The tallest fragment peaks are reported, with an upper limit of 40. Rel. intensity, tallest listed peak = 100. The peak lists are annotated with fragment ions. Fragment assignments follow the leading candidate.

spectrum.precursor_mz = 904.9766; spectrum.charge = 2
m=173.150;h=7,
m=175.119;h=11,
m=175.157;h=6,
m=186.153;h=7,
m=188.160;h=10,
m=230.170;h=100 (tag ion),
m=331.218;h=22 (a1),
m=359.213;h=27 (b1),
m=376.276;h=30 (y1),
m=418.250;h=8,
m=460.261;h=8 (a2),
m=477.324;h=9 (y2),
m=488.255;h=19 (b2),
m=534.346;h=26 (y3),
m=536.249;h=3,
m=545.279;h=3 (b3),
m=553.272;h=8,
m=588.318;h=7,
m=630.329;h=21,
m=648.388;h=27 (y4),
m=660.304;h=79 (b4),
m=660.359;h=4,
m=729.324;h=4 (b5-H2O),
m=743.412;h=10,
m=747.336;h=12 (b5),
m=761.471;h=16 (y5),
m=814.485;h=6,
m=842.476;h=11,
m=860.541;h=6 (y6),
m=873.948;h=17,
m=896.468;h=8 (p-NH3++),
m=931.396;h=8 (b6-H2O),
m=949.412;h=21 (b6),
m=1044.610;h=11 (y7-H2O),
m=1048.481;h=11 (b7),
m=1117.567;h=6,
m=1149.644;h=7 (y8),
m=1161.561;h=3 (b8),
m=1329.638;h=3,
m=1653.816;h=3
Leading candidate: [+229.1629]-EEGDSW[+15.9949]VLNGTK[+229.1629] (confidence 0.90)
PTMs: a TMT 6/10/11-plex tag on the N-terminus, oxidation on W6 and a TMT 6/10/11-plex tag on K12; Monoisotopic mass: 1807.9358 Da; Precursor error: +1.6 ppm; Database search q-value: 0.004; Source protein: Short-chain specific acyl-CoA dehydrogenase, mitochondrial (Acads, Q07417); Species: Mus musculus; Measured neutral mass: 1807.939 Da; Order taken from the database: none

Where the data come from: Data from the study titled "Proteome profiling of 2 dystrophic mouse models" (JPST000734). The biological source of the sample is Mus musculus. Sample details: strain: C57BL/6 background; material: tibialis anterior muscle; health: mixed: healthy and Duchenne muscular dystrophy models; multiplexed genotypes: wild type, mdx, mdx52 (3 mice each); fraction: IEF fraction 21. Digestion was done with trypsin. Fragmentation was carried out by HCD, with Q Exactive as the instrument.